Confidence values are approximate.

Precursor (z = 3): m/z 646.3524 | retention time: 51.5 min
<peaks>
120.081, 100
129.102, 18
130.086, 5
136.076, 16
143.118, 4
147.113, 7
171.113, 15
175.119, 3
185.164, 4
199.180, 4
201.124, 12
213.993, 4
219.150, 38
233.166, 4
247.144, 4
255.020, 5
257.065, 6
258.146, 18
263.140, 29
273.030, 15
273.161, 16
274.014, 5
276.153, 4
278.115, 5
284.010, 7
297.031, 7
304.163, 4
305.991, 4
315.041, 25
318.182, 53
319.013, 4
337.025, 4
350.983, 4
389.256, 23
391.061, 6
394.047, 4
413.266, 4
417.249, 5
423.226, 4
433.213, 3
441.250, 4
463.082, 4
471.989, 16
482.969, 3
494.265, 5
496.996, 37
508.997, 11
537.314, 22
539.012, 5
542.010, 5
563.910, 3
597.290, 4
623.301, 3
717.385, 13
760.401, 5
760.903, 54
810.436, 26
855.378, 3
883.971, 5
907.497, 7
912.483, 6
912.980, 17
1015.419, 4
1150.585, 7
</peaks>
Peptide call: LGFVSGLIN(+0.98)QGKVEAFEK (toss-up, 55%) or LGFVSGLINQ(+0.98)GKVEAFEK (toss-up, 45%)
The doubt is over which residue is modified.
Protein: V-type proton ATPase 116 kDa subunit a 2 (ATP6V0A2, Q9Y487)
Organism: Homo sapiens
Neutral mass: 1936.035 Da
Fragment assignments (first sequence): imm(F) = 120.081, y1-H2O+ = 129.102, y1-NH3+ = 130.086, a2+ = 143.118, y1+ = 147.113, b2+ = 171.113, int(FV-CO) = 219.150, int(FV) = 247.144, y2-H2O+ = 258.146, y2+ = 276.153, int(GFV) = 304.163, b3+ = 318.182, a4+ = 389.256, b4+ = 417.249, y3+ = 423.226, y4+ = 494.265, y5+ = 623.301, y13++ = 717.385, y14++ = 760.903, y15++ = 810.436, y16++ = 883.971, y8+ = 907.497, y17++ = 912.483, y10+ = 1150.585

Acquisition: Taxon: Homo sapiens. Digest: trypsin. The method of fragmentation was HCD.